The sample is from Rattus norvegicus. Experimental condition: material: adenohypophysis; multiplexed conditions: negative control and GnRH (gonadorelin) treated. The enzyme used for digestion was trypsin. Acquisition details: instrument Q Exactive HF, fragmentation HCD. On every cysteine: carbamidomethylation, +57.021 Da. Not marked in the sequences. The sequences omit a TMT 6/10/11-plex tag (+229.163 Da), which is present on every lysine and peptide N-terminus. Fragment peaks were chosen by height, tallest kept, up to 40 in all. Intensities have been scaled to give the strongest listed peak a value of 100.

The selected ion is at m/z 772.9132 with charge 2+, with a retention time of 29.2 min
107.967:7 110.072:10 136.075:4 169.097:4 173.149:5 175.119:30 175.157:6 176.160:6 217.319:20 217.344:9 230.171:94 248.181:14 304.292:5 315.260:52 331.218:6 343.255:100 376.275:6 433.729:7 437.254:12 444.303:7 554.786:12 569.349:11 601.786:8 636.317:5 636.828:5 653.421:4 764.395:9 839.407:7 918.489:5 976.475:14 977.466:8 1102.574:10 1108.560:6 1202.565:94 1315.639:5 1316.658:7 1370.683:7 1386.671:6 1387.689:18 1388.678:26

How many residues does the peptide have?
It contains 10 residues.

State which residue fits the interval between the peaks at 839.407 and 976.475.
A residue mass of 137.059, that of histidine (H), matches the observed gap of 137.068.

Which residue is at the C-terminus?
R, that is, arginine.

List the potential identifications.
LPEHCIEYVR (99%)

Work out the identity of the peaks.
mz,ion
110.072,imm H
136.075,imm Y
175.119,y_1
230.171,whole tag
315.260,a_1
343.255,b_1
433.729,b_5^2
437.254,y_3
554.786,b_7^2
569.349,b_3
601.786,y_9^2
636.317,b_8^2
764.395,p-NH3^2
839.407,y_6
976.475,y_7
1108.560,b_7
1202.565,y_9
1370.683,b_9